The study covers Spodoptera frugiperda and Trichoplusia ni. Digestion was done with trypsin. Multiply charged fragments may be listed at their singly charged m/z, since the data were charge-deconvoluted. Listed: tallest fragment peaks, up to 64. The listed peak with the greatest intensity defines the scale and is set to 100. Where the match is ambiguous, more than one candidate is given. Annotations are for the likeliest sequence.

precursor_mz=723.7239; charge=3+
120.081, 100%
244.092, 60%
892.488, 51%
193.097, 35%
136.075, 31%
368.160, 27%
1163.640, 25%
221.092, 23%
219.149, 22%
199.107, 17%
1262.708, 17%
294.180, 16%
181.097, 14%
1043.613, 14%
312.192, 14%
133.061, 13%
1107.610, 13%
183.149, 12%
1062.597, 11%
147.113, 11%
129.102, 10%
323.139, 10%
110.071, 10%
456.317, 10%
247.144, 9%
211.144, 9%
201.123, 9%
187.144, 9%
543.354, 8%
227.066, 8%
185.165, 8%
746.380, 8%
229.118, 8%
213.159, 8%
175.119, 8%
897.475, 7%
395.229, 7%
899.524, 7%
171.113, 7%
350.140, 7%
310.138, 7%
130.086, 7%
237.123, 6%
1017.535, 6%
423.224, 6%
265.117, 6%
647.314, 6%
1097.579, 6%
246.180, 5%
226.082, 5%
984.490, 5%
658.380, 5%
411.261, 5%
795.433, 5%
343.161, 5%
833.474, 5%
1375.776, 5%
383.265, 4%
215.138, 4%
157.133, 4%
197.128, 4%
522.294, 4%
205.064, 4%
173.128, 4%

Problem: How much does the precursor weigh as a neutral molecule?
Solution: The m/z less the proton mass (1.00728), all multiplied by 3, is 2168.150 Da.

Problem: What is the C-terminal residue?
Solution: K, lysine.

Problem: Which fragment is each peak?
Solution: 110.07 imm H; 120.08 imm F; 129.10 y1-H2O; 130.09 y1-NH3; 136.08 imm Y; 147.11 y1; 171.11 int(GL); 173.13 int(VT-CO); 181.10 int(PT-H2O); 183.15 int(LP-CO); 185.17 int(IV-CO); 187.14 int(TI-CO); 193.10 a2; 197.13 int(TI-H2O); 199.11 int(PT); 201.12 int(VT); 211.14 int(LP); 213.16 int(IV); 215.14 int(TI); 219.15 int(FV-CO); 221.09 b2; 229.12 int(VE); 246.18 y2; 247.14 int(FV); 294.18 int(PTI-H2O); 312.19 int(PTI); 368.16 b3; 411.26 int(PTIV); 456.32 y4; 543.35 y5; 647.31 int(PHDSPL); 658.38 y6; 795.43 y7; 892.49 y8; 1062.60 y10; 1163.64 y11; 1262.71 y12

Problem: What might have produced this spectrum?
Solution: {"GYFVEPTIVTGLPHDSPLVK": "99%"}

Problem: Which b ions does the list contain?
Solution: b2 and b3.

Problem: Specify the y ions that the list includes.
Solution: y1, y2, y4, y5, y6, y7, y8, y10, y11 and y12.

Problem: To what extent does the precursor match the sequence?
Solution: Theory gives m/z 723.7245; the error is then -0.9 ppm.